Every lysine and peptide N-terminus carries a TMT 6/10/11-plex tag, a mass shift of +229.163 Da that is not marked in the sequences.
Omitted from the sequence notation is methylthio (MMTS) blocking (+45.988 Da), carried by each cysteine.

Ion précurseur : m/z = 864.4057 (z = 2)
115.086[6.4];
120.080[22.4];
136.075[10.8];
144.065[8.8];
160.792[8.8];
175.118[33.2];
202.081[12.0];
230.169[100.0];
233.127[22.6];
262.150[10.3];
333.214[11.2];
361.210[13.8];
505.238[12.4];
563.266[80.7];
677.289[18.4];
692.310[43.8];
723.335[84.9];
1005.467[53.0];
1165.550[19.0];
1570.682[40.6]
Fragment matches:
175.118 → y1 +R
262.150 → y2 +S
723.335 → y6
1165.550 → y10
361.210 → b1 +M
563.266 → b3 +SD
692.310 → b4 +E
1005.467 → b7 +VVD
505.238 → y4-NH3
333.214 → a1
202.081 → int. SN
136.075 → imm Y
230.169 → whole tag
Top candidate: MSDEVVDSNPYSR [99%]
Modified residues: only the fixed ones
Chemical formula: C69[13C]4H115N18[15N]O27S
Share of listed intensity explained: 79%
Bonds covered: 6 of 12
Organism: Rattus norvegicus
Observed mass: 1726.797 Da

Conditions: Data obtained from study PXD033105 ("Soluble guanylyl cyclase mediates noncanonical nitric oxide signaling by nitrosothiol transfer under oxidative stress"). Species in the dataset: Mus musculus and Rattus norvegicus. The proteins were cleaved with trypsin. Data acquired on Q Exactive HF.